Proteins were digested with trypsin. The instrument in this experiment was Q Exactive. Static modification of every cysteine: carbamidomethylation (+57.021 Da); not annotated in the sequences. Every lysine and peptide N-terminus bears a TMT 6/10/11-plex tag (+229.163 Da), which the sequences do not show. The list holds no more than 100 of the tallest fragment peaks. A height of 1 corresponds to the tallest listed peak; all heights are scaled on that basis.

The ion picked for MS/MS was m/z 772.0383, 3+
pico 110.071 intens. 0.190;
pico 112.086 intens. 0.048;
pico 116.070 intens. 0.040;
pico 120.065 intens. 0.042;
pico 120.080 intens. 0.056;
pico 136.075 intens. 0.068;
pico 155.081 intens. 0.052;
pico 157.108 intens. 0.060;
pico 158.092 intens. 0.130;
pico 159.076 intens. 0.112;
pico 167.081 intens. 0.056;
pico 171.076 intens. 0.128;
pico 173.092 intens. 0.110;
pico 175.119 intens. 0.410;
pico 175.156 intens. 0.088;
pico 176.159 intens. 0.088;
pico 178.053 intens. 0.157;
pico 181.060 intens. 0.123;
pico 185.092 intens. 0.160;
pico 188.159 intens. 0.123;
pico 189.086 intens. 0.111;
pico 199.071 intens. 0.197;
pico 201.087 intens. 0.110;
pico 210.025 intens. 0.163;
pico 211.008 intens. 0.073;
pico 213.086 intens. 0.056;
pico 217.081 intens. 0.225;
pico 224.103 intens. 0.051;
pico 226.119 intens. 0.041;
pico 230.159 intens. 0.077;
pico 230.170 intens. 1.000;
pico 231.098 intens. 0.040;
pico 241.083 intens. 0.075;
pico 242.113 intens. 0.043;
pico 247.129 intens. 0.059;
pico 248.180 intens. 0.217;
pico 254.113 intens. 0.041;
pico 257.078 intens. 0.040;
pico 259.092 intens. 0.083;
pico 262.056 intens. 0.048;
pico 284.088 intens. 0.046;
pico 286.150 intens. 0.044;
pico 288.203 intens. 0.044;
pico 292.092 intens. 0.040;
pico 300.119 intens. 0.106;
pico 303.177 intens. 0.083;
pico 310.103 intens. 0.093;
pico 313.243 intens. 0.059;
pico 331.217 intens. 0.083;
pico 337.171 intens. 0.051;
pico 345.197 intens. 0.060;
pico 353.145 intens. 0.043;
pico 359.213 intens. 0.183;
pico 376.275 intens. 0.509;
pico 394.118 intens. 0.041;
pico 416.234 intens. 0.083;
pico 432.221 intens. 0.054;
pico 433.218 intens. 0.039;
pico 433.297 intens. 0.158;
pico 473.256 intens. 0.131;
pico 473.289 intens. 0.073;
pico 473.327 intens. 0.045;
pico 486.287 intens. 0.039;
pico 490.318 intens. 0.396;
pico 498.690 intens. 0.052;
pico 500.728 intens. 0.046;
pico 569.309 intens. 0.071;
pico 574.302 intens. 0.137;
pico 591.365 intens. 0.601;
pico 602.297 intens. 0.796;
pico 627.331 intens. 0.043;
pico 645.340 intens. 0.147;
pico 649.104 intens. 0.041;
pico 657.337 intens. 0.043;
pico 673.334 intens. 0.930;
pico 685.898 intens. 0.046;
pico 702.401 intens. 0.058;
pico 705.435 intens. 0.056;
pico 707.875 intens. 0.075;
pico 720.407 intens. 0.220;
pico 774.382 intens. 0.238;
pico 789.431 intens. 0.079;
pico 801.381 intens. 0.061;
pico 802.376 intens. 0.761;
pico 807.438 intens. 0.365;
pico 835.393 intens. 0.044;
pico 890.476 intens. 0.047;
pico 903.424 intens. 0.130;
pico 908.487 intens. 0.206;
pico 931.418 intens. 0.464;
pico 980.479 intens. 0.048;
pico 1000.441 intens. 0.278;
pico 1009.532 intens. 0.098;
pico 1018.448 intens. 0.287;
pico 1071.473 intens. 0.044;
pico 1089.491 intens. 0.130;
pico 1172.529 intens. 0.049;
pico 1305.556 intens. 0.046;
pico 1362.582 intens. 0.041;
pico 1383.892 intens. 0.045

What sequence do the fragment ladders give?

Converting the precursor at m/z 772.0383 (3+) to neutral mass gives 2313.093 Da.

In the y series, reading runs from the C-terminus and begins at water plus a proton (19.018):
y1 376.275: +357.257 = K(+229.16)
y2 490.318: +114.043 = N
y3 591.365: +101.047 = T
y4 720.407: +129.042 = E
y5 807.438: +87.031 = S
y6 908.487: +101.049 = T
y7 1009.532: +101.045 = T
Between the last y ion and the whole peptide (MH+): 1304.57 = a gap of unknown composition

The b series goes from the N-terminus, and its starting value is a proton (1.007):
b1 359.213: +358.206 = E with the terminal +229.16
b2 416.234: +57.021 = G
b3 473.256: +57.022 = G
b4 602.297: +129.041 = E
b5 673.334: +71.037 = A
b6 802.376: +129.042 = E
b7 931.418: +129.042 = E
b8 1018.448: +87.030 = S
b9 1089.491: +71.043 = A
b11 1305.556: +216.065 = perhaps D + T, or E + S (order unknown)

From these steps alone: EGGEAEESA[216.065 Da]TTSETNK.

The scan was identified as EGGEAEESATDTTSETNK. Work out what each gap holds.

Gap 216.065 -> TD (216.075)
Peptide mass: 2313.086 Da (calculated).

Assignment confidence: 0.99
Peak labels: 155.08 = AT-H2O internal | 159.08 = SA internal | 171.08 = TS-H2O internal | 173.09 = AT internal | 189.09 = TS internal | 199.07 = ES-H2O internal | 201.09 = EA internal | 213.09 = ET-H2O internal | 217.08 = ES internal | 230.17 = cleaved tag | 231.10 = ET internal | 241.08 = EE-H2O internal | 259.09 = EE internal | 331.22 = a1+ | 359.21 = b1+ | 376.28 = y1+ | 416.23 = b2+ | 473.26 = b3+ | 473.29 = y2-NH3+ | 490.32 = y2+ | 574.30 = a4+ | 591.37 = y3+ | 602.30 = b4+ | 645.34 = a5+ | 673.33 = b5+ | 702.40 = y4-H2O+ | 720.41 = y4+ | 774.38 = a6+ | 789.43 = y5-H2O+ | 802.38 = b6+ | 807.44 = y5+ | 890.48 = y6-H2O+ | 903.42 = a7+ | 908.49 = y6+ | 931.42 = b7+ | 1000.44 = b8-H2O+ | 1009.53 = y7+ | 1018.45 = b8+ | 1071.47 = b9-H2O+ | 1089.49 = b9+ | 1172.53 = b10-H2O+ | 1305.56 = b11+